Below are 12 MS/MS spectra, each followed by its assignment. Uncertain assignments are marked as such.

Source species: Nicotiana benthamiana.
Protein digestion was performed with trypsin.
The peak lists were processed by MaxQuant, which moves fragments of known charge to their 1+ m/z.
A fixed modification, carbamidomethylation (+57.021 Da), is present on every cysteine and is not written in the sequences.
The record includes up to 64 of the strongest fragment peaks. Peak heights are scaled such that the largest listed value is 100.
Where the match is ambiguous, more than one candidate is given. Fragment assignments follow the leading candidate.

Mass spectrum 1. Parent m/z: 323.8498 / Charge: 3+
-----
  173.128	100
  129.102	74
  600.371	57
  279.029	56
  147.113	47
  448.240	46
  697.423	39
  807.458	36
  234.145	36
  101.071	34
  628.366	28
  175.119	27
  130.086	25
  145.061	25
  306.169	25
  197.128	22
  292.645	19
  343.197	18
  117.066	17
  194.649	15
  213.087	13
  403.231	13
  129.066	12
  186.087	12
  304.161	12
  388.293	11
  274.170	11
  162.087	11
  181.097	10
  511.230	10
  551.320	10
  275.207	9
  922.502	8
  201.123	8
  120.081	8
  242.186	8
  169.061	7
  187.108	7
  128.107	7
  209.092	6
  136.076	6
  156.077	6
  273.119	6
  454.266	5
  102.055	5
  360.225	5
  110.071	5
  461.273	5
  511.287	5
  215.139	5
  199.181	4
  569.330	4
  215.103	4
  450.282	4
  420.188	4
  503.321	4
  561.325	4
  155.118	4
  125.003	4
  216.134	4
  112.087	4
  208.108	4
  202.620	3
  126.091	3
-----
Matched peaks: 147.113 (y1) | 275.207 (y2) | 388.293 (y3) | 194.649 (y3^2) | 503.321 (y4) | 600.371 (y5) | 697.423 (y6) | 145.061 (b2) | 273.119 (b3) | 129.102 (y1-H2O) | 130.086 (y1-NH3) | 117.066 (a2) | 454.266 (int(PDLK)) | 551.320 (int(PPDLK)) | 101.071 (immonium Q)
Shortlist:
- SGQPPDLKK, 0.98
Theoretical neutral mass: 968.5291 Da
Error: -1.6 ppm
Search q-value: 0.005

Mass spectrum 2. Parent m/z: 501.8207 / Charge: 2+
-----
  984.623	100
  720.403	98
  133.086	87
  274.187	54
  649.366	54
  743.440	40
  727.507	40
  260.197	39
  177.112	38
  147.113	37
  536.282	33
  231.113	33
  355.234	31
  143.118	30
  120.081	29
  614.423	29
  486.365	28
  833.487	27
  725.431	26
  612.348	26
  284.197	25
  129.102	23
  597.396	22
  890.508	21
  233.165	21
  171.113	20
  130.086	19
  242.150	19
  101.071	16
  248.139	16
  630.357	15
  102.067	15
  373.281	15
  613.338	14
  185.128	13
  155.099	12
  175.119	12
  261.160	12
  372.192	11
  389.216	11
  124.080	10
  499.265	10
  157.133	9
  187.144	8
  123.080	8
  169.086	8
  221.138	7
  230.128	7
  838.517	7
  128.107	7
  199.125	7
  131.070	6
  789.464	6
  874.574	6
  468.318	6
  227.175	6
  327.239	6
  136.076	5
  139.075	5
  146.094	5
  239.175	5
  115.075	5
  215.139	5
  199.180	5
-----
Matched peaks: none
Shortlist: no reliable match

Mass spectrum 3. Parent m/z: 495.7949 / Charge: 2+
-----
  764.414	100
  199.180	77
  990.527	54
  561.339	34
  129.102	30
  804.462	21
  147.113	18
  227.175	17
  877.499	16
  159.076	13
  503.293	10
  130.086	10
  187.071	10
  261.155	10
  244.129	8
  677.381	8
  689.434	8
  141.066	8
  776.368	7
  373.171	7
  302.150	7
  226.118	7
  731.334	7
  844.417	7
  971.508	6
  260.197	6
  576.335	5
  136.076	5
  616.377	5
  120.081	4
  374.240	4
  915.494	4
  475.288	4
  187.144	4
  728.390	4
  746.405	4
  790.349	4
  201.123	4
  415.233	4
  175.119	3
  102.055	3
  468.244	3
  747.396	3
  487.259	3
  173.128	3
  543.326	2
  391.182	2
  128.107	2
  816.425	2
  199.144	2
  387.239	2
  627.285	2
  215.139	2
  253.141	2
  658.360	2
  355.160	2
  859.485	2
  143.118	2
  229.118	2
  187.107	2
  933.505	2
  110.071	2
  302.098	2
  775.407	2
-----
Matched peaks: 147.113 (y1) | 261.155 (y2) | 374.240 (y3) | 475.288 (y4) | 576.335 (y5) | 677.381 (y6) | 764.414 (y7) | 877.499 (y8) | 227.175 (b2) | 129.102 (y1-H2O) | 130.086 (y1-NH3) | 244.129 (y2-NH3) | 746.405 (y7-H2O) | 859.485 (y8-H2O) | 199.180 (a2) | 173.128 (int(IS-CO)) | 187.144 (int(TL-CO)) | 201.123 (int(IS)) | 215.139 (int(TL)) | 391.182 (int(STTT))
Shortlist:
- IISTTTLNK, 0.99
Theoretical neutral mass: 989.5757 Da
Error: -0.5 ppm
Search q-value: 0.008

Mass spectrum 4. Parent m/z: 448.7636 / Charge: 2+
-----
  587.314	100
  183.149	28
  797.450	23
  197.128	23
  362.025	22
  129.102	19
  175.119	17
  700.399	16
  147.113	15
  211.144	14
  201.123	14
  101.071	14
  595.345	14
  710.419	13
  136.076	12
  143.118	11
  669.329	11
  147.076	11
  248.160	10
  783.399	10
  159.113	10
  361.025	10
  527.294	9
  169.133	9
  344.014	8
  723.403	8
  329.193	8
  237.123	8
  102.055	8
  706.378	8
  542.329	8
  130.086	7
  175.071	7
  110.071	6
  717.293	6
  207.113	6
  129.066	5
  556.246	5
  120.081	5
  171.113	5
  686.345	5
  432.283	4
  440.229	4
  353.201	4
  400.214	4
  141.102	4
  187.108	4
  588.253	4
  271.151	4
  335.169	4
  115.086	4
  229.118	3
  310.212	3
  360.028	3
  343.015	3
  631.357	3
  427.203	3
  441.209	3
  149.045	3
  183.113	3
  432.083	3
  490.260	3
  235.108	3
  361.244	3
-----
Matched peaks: 147.113 (y1) | 490.260 (y4) | 587.314 (y5) | 700.399 (y6) | 797.450 (y7) | 197.128 (b2) | 310.212 (b3) | 129.102 (y1-H2O) | 130.086 (y1-NH3) | 237.123 (y4-NH3^2) | 169.133 (a2) | 441.209 (int(PSQQ)) | 101.071 (immonium Q)
Shortlist:
- VPIPSQQK, 0.80

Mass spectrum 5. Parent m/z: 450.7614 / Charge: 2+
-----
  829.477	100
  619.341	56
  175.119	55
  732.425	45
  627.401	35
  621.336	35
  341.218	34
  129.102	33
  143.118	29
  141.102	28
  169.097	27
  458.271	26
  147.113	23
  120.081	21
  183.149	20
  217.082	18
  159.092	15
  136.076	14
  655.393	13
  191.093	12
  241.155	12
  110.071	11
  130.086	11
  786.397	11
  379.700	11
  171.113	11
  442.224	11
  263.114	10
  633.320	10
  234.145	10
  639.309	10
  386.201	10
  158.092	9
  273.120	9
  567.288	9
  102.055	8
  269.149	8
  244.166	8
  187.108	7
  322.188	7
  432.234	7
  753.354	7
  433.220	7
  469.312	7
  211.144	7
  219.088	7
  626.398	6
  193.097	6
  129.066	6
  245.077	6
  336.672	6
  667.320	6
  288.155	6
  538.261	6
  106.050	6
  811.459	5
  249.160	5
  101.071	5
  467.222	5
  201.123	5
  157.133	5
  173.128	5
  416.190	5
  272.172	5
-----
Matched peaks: 147.113 (y1) | 234.145 (y2) | 619.341 (y6) | 732.425 (y7) | 829.477 (y8) | 169.097 (b2) | 129.102 (y1-H2O) | 130.086 (y1-NH3) | 201.123 (y4-NH3^2) | 141.102 (a2) | 273.120 (int(SNA)) | 386.201 (int(ISNA))
Shortlist:
- APISNAISK, 0.80

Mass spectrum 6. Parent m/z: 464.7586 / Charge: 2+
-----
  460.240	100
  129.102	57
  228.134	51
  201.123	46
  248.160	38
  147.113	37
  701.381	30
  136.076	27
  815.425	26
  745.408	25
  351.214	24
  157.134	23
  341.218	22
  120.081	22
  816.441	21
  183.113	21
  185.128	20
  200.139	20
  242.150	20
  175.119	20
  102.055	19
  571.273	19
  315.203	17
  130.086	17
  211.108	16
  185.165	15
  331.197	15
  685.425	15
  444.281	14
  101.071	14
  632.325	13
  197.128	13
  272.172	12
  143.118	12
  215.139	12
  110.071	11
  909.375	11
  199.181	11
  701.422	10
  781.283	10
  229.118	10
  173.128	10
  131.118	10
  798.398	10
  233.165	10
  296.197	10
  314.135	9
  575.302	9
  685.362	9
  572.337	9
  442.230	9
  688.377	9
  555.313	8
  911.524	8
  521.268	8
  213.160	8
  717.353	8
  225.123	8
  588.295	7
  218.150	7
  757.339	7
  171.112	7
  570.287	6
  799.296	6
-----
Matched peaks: 147.113 (y1) | 588.295 (y5) | 701.381 (y6) | 815.425 (y8) | 171.112 (b2) | 228.134 (b3) | 341.218 (b4) | 129.102 (y1-H2O) | 130.086 (y1-NH3) | 570.287 (y5-H2O) | 571.273 (y5-NH3) | 798.398 (y8-NH3) | 143.118 (a2) | 200.139 (a3) | 101.071 (immonium Q) | 102.055 (immonium E)
Shortlist:
- LGGLSQEPK, 0.50
- LGGLQSEPK, 0.30
- INSVPSSPK, 0.05

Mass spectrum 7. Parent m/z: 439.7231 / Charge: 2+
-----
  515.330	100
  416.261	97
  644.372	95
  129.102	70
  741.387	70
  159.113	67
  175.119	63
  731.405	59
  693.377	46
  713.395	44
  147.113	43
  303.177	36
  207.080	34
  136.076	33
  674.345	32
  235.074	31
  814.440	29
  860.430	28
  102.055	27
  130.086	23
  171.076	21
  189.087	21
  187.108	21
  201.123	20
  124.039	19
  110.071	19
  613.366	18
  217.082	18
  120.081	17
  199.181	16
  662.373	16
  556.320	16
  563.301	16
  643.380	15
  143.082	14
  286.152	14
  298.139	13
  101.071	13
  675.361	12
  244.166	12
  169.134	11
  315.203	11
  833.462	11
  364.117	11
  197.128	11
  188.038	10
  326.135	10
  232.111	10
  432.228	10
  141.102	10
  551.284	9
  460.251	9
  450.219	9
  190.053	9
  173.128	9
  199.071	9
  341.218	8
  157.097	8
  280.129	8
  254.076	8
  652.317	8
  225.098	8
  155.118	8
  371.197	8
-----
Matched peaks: 175.119 (y1) | 303.177 (y2) | 416.261 (y3) | 515.330 (y4) | 644.372 (y5) | 731.405 (y6) | 235.074 (b2) | 364.117 (b3) | 286.152 (y2-NH3) | 713.395 (y6-H2O) | 171.076 (b2-CH4SO) | 207.080 (a2) | 341.218 (int(VIQ)) | 101.071 (immonium Q) | 102.055 (immonium E)
Shortlist:
- M(ox)SEVIQR, 0.98
Theoretical neutral mass: 877.4328 Da
Error: -1.3 ppm
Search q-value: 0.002

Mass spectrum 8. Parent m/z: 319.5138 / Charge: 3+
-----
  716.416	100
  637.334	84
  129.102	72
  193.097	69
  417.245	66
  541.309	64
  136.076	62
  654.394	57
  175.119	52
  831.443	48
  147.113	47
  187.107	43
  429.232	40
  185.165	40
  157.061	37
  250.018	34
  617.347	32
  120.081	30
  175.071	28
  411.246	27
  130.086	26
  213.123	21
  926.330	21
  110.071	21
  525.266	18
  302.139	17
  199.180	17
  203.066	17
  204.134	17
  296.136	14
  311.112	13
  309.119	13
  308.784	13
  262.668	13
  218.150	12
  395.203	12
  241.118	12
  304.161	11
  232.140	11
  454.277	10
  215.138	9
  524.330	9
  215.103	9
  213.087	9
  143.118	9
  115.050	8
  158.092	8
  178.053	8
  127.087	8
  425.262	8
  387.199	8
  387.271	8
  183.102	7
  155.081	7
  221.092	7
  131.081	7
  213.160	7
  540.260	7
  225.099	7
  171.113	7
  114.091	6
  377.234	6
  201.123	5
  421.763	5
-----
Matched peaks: none
Shortlist: unassigned

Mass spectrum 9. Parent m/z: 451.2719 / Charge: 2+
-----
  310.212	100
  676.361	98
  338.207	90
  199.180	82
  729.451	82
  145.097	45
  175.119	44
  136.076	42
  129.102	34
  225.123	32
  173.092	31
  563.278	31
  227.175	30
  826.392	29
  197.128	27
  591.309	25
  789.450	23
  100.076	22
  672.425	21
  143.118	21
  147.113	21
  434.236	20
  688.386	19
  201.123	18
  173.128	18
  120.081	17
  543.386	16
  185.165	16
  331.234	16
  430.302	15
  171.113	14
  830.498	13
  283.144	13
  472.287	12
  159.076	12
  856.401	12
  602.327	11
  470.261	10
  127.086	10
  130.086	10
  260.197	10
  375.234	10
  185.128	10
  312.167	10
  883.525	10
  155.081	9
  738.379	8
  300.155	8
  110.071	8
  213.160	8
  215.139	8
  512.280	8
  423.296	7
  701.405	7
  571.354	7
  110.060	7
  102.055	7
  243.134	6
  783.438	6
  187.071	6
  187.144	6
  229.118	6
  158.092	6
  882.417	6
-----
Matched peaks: 147.113 (y1) | 260.197 (y2) | 331.234 (y3) | 430.302 (y4) | 543.386 (y5) | 672.425 (y6) | 729.451 (y7) | 830.498 (y8) | 173.092 (b2) | 129.102 (y1-H2O) | 130.086 (y1-NH3) | 155.081 (b2-H2O) | 145.097 (a2) | 300.155 (int(GEI)) | 102.055 (immonium E)
Shortlist:
- ATGEIVALK, 0.99
Theoretical neutral mass: 900.5280 Da
Error: +1.3 ppm
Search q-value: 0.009

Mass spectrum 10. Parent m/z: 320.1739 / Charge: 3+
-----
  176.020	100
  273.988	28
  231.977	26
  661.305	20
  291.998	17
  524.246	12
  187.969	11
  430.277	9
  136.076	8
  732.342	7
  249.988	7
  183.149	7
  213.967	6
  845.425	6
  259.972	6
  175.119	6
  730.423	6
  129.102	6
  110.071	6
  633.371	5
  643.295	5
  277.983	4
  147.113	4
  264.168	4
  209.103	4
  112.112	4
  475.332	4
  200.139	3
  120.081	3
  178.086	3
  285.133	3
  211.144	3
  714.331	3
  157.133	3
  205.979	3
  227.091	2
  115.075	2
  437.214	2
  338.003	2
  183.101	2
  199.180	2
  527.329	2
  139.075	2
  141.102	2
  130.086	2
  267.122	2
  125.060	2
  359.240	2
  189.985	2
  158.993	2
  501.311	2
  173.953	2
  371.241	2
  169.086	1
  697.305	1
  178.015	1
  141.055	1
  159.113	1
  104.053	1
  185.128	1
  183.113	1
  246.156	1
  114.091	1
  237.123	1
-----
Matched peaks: 175.119 (y1) | 437.214 (y3) | 524.246 (y4) | 661.305 (y5) | 732.342 (y6) | 845.425 (y7) | 643.295 (y5-H2O) | 714.331 (y6-H2O) | 199.180 (a2) | 110.071 (immonium H) | 120.081 (immonium F)
Shortlist:
- ILAHSFDR, 0.95
Theoretical neutral mass: 957.5032 Da
Error: -3.5 ppm
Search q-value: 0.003

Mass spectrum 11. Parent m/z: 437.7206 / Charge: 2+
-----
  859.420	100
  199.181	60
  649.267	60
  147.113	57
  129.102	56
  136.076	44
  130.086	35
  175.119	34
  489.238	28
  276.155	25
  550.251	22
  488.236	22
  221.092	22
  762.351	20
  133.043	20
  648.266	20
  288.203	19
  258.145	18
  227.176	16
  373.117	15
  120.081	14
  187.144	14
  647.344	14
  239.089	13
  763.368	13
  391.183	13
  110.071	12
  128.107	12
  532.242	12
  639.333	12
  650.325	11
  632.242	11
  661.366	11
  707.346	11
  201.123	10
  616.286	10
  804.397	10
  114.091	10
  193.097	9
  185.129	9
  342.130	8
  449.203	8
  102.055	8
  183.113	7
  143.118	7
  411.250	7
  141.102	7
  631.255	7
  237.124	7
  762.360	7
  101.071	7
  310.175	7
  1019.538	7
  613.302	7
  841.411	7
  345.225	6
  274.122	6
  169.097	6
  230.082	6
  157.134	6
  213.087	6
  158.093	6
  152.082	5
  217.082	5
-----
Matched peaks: 147.113 (y1) | 276.155 (y2) | 391.183 (y3) | 488.236 (y4) | 648.266 (y5) | 227.176 (b2) | 129.102 (y1-H2O) | 130.086 (y1-NH3) | 258.145 (y2-H2O) | 199.181 (a2) | 342.130 (int(PDE)) | 373.117 (int(CPD)) | 102.055 (immonium E) | 133.043 (immonium C(cam))
Shortlist:
- LLCPDEK, 0.85
Theoretical neutral mass: 873.4266 Da
Error: +0.0 ppm

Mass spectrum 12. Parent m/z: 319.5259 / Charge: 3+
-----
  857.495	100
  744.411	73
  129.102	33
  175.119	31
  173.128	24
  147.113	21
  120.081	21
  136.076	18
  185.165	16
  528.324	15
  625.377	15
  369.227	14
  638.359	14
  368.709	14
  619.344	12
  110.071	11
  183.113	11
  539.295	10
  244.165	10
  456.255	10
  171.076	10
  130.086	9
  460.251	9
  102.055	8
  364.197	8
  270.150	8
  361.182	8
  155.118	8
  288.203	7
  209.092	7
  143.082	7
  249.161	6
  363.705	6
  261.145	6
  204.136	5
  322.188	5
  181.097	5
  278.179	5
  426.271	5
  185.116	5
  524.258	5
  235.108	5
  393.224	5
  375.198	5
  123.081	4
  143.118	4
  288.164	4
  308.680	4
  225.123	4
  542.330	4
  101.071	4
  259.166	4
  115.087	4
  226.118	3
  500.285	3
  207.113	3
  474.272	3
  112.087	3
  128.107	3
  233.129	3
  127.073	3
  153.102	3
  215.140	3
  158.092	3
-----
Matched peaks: 175.119 (y1) | 460.251 (y4) | 308.680 (y5^2) | 744.411 (y6) | 857.495 (y7) | 249.161 (b4^2) | 158.092 (y1-NH3) | 363.705 (y6-H2O^2) | 364.197 (y6-NH3^2) | 185.165 (a2) | 101.071 (immonium Q) | 112.087 (immonium R-NH3)
Shortlist:
- VLQRPTSR, 0.70